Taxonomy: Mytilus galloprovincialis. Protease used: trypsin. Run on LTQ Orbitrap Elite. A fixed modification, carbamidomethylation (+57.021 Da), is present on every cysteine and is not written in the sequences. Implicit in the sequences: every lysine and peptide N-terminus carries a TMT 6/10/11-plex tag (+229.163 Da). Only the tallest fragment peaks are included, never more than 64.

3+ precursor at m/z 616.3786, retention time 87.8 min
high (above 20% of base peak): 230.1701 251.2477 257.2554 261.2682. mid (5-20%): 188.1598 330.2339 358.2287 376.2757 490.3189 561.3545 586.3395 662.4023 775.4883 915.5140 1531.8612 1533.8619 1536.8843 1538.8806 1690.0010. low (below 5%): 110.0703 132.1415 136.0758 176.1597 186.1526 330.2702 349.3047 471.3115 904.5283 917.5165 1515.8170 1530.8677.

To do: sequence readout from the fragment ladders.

The 3+ precursor ion, m/z 616.3786, has neutral mass 1846.114 Da.

y ions: C-terminus first, starting mass water plus a proton (19.018):
y1 376.2757: +357.2579 = K(+229.16)
y2 490.3189: +114.0432 = N
y3 561.3545: +71.0356 = A
y4 662.4023: +101.0478 = T
y5 775.4883: +113.0860 = L/I
y6 904.5283: +129.0400 = E
Delta mass, final y ion to intact peptide (MH+): 942.59 = an unresolved gap

b ladder, starting at 1.007 for a proton, read from the N-terminus:
b1 358.2287: +357.2214 = Q with the terminal +229.16
b2 471.3115: +113.0828 = L/I
b3 586.3395: +115.0280 = D

b 586.3395 plus y 904.5283 differs from the neutral mass plus two protons by 357.26 = K(+229.16)

Spectrum assigned to QLDKEITANK (calc. 1846.113 Da). The ladders do not distinguish L from I.

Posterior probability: 0.99
Peaks accounted for:
  230.1701 whole tag
  330.2339 a1
  358.2287 b1
  376.2757 y1
  471.3115 b2
  490.3189 y2
  561.3545 y3
  586.3395 b3
  662.4023 y4
  775.4883 y5
  904.5283 y6